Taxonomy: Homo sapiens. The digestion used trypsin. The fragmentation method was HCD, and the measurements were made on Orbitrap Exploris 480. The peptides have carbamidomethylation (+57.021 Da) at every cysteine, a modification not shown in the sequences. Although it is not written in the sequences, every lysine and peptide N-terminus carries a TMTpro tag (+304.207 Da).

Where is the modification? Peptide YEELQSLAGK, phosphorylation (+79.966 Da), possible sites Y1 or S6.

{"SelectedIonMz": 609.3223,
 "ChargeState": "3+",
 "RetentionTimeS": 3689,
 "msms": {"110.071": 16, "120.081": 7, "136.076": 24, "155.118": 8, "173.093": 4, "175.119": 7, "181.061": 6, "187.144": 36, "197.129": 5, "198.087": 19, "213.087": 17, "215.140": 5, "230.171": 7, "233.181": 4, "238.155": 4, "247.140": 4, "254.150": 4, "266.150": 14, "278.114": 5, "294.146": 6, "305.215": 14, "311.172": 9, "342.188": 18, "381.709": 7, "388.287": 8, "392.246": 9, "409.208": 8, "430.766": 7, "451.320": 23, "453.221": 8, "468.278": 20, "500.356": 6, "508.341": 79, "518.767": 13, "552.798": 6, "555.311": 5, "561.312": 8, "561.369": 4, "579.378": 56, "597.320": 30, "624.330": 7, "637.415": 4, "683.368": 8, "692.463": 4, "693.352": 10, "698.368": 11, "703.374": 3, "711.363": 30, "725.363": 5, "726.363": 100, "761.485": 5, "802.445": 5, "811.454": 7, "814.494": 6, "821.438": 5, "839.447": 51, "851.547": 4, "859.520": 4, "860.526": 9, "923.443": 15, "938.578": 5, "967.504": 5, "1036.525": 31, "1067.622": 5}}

Ion evidence (b2 at 597.320, b3 at 726.363 and b4 at 839.447) fits S6, not Y1. The modification lies on S6, hence YEELQS[Phospho]LAGK.

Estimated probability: 99%
Fragment matches: b3 = 726.363 | y2 = 508.341 | y3 = 579.378 | b4 = 839.447 | b6-H3PO4 = 1036.525 | b2 = 597.320 | imm Y = 136.076 | y1 = 451.320 | b1 = 468.278 | intact tag = 305.215 | a3 = 698.368 | a4 = 811.454 | b5 = 967.504 | b4-H2O = 821.438 | y5-H3PO4 = 761.485 | y3-H2O = 561.369 | y4 = 692.463